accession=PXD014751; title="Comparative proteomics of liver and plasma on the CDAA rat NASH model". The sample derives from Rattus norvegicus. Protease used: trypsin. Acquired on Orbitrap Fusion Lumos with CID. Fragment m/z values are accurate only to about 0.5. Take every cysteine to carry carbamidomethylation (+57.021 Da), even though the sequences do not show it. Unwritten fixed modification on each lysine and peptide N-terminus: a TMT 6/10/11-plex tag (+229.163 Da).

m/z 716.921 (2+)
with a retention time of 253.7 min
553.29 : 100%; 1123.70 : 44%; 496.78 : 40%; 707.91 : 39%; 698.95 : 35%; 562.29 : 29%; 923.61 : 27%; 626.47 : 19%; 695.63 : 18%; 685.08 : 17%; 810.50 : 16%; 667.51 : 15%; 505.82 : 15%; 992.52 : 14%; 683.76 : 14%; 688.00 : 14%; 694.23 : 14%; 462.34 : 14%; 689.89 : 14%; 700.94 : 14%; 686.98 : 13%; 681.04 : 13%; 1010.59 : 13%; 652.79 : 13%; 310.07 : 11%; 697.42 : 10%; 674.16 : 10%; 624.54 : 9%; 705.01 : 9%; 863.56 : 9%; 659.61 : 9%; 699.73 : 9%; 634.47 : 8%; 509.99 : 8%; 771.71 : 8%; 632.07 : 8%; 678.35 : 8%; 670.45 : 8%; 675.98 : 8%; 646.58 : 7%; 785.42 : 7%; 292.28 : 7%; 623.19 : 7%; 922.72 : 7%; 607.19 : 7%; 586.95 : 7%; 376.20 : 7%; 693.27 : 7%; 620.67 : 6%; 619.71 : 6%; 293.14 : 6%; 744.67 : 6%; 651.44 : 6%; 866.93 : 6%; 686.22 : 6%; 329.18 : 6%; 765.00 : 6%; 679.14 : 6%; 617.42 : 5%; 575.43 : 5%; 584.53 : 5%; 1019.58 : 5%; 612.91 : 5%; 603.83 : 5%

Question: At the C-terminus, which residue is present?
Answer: Y, that is, tyrosine.

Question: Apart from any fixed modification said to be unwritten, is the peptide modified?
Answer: No, there is none to report.

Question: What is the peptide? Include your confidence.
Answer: ALPLWLSLQY
Chance of being right: 0.99

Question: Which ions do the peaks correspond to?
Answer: b8 (1123.70), parent-H2O²⁺ (707.91), b6 (923.61), b5 (810.50), b7-H2O (992.52), b7 (1010.59), y2 (310.07), b4 (624.54), y8 (1019.58)

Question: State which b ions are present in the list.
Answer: b4, b5, b6, b7 and b8.

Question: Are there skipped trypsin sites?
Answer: Missed cleavages: none.

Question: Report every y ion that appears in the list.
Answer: y2 and y8.

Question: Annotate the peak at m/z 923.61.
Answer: Ion b6 is the peak at m/z 923.61: the first 6 residues (ALPLWL), charge 1+.